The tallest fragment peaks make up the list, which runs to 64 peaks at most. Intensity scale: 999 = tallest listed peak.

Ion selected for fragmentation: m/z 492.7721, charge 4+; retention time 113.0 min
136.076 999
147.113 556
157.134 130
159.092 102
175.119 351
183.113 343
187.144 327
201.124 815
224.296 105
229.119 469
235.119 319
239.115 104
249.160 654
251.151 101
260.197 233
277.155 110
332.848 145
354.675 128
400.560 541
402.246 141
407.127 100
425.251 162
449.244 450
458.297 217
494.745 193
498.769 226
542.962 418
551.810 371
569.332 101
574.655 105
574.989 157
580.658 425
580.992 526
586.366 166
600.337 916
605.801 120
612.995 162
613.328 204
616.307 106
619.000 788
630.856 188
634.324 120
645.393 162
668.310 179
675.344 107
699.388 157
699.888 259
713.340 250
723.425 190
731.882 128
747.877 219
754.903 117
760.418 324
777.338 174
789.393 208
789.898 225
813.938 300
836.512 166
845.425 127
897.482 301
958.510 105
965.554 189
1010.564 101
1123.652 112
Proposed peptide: LDLTQHHLIHDGNLTIK
Match confidence: very high, 99%
Elemental formula: C87H142N26O26
Mass error: +0.2 ppm
Intensity explained: 42%
Bonds covered: 13 of 16
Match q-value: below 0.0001
Observed mass: 1967.059 Da
Order taken from the database: T4-Q5, G12-N13, L14-T15
What each peak is:
| m/z | ion |
|---|---|
| 147.113 | y1 |
| 201.124 | a2 |
| 229.119 | b2 |
| 260.197 | y2 |
| 449.244 | y8 2+ |
| 542.962 | y14 3+ |
| 580.658 | y15 3+ |
| 580.992 | y15 3+ isotope |
| 619.000 | y16 3+ |
| 630.856 | y11 2+ |
| 645.393 | y6 |
| 699.388 | y12 2+ |
| 699.888 | y12 2+ isotope |
| 747.877 | b13 2+ |
| 754.903 | y13-NH3 2+ |
| 760.418 | y7 |
| 813.938 | y14 2+ |
| 845.425 | b7 |
| 897.482 | y8 |
| 958.510 | b8 |
| 1010.564 | y9 |
| 1123.652 | y10 |

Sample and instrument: The sample was obtained from Drosophila melanogaster. Sample conditions: strain: S2R+; material: cells; genotype: control knockdown (lacZ dsRNA). The protein sample was treated with trypsin for digestion. These are HCD spectra acquired on Q Exactive Plus.